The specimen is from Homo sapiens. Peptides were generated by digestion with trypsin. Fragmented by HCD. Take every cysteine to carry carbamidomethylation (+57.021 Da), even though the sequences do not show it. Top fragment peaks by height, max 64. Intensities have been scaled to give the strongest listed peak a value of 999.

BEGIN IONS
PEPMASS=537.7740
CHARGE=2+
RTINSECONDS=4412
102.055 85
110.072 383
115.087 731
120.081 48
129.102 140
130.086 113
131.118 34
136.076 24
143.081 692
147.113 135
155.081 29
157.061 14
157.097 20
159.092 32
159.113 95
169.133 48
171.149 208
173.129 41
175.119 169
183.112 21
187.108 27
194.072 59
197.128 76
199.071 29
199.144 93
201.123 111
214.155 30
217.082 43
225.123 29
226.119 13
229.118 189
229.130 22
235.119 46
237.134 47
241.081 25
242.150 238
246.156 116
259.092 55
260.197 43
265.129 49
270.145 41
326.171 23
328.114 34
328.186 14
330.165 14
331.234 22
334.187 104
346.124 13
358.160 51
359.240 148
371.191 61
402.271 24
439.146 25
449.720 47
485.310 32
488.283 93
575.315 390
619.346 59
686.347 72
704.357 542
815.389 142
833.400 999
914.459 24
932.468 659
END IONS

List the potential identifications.
1. [Carbamyl]-VVEESELAR (0.99)

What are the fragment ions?
  102.055 imm E
  115.087 a1
  143.081 b1
  175.119 y1
  199.071 int ES-18
  201.123 int VE-28
  214.155 a2
  217.082 int ES
  229.118 int VE
  229.130 y2-17
  241.081 int EE-18
  242.150 b2
  246.156 y2
  259.092 int EE
  328.114 int EES-18
  330.165 int SEL
  346.124 int EES
  358.160 int VEE
  359.240 y3
  371.191 b3
  488.283 y4
  575.315 y5
  686.347 y6-18
  704.357 y6
  815.389 y7-18
  833.400 y7
  914.459 y8-18
  932.468 y8

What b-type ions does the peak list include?
b1, b2 and b3.

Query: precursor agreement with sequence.
Taking 537.7749 as the calculated m/z, the error equals -1.7 ppm.

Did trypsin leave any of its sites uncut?
Missed sites: 0.